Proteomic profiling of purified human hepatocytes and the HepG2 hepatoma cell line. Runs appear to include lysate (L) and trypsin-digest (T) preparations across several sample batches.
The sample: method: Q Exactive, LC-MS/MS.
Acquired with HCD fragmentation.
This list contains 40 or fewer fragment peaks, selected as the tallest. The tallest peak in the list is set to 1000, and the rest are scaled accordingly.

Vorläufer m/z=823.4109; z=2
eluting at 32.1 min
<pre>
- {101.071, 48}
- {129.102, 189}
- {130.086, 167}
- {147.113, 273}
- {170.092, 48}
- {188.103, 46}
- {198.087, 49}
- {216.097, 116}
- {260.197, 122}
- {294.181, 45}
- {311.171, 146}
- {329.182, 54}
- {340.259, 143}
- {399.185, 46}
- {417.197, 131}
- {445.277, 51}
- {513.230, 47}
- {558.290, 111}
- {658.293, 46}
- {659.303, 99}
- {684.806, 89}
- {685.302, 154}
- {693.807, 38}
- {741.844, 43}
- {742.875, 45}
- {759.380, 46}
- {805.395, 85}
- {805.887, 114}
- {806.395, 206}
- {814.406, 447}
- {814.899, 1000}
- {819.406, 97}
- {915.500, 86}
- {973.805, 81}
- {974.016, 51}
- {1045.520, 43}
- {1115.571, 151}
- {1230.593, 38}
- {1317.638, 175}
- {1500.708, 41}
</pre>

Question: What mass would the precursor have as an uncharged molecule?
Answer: Result 1644.807 Da; calc: (m/z − 1.00728) × 2.

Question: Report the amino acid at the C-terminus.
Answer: The residue is lysine (K).

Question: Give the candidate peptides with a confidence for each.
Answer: QSISDAEQRGENALK [confident, 99%]

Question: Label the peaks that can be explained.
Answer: 814.899 is precursor-NH3^2+, 814.406 is precursor-H2O^2+, 147.113 is y1, 129.102 is y1-H2O, 1317.638 is y12, 130.086 is y1-NH3, 685.302 is b13-NH3^2+, 1115.571 is y10, 311.171 is b3-H2O, 260.197 is y2, 216.097 is b2, 558.290 is y10^2+, 684.806 is b13-H2O^2+, 915.500 is y8, 329.182 is b3, 445.277 is y4, 198.087 is b2-H2O, 101.071 is a1, 513.230 is b5-H2O, 759.380 is y14^2+, 399.185 is b4-NH3, 188.103 is a2, 658.293 is b12^2+, 741.844 is b14-NH3^2+, 1500.708 is y14-NH3, 1230.593 is y11, 693.807 is b13^2+

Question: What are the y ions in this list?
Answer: y1, y2, y4, y8, y10, y11, y12 and y14.